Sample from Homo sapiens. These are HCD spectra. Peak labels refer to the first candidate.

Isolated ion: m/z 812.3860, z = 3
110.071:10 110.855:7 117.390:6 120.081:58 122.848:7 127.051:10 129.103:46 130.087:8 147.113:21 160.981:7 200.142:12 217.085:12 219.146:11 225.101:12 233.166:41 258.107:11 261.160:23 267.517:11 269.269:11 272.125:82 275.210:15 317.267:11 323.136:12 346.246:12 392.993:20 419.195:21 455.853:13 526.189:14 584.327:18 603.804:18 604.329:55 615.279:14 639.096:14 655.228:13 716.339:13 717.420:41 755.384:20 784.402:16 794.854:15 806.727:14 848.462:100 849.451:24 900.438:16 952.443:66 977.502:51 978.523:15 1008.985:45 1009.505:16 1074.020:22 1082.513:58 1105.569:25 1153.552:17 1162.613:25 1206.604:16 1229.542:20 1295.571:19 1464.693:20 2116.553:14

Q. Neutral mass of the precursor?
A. Subtract 1.00728 from the m/z and multiply the result by 3: 2434.136 Da.

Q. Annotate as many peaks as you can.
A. 110.071 [imm H], 120.081 [imm F], 129.103 [y1-H2O], 130.087 [y1-NH3], 147.113 [y1], 200.142 [int AK], 225.101 [int SH], 233.166 [int FI-CO], 258.107 [int QE], 261.160 [int FI], 272.125 [b3], 275.210 [y2], 346.246 [y3], 419.195 [b4], 603.804 [y10++], 604.329 [y5], 615.279 [b11++], 717.420 [y6], 848.462 [y7], 952.443 [y16++], 977.502 [y8], 1008.985 [y17++], 1074.020 [y18-NH3++], 1082.513 [y18++], 1105.569 [y9], 1206.604 [y10], 1229.542 [b11], 1464.693 [y12]

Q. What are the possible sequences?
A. GDVFISHSQEETQEMLEEAKK - almost certain, 99%

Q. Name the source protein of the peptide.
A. Prefoldin subunit 4 (PFDN4, Q9NQP4), residues 72 to 92.

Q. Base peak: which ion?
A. That's y7 at m/z 848.462, in other words the last 7 residues (MLEEAKK), charge 1+.

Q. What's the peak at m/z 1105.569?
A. The signal at m/z 1105.569 is annotated y9: the last 9 residues (QEMLEEAKK), charge 1+.

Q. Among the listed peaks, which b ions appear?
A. b3, b4 and b11.